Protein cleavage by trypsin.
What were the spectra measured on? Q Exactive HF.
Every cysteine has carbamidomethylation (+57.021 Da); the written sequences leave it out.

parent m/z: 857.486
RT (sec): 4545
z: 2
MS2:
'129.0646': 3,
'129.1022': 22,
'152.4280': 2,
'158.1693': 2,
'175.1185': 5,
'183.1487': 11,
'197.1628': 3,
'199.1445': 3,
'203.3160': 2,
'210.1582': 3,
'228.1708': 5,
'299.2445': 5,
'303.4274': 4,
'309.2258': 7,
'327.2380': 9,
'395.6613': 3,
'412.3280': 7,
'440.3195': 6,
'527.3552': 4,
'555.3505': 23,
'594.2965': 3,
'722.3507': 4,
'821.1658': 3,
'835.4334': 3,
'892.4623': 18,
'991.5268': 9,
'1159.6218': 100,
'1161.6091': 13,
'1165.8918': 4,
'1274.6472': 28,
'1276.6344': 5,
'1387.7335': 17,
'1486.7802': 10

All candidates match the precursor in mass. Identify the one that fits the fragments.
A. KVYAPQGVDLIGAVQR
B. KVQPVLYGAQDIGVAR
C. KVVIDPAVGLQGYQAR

Which one? C, KVVIDPAVGLQGYQAR.

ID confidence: very high, 99%
Marked peaks: 175.1185 y1; 199.1445 int(VV); 210.1582 b2-H2O; 228.1708 b2; 299.2445 a3; 309.2258 b3-H2O; 327.2380 b3; 412.3280 a4; 440.3195 b4; 527.3552 a5; 555.3505 b5; 594.2965 y5; 722.3507 y6; 835.4334 y7; 892.4623 y8; 991.5268 y9; 1159.6218 y11; 1274.6472 y12; 1387.7335 y13; 1486.7802 y14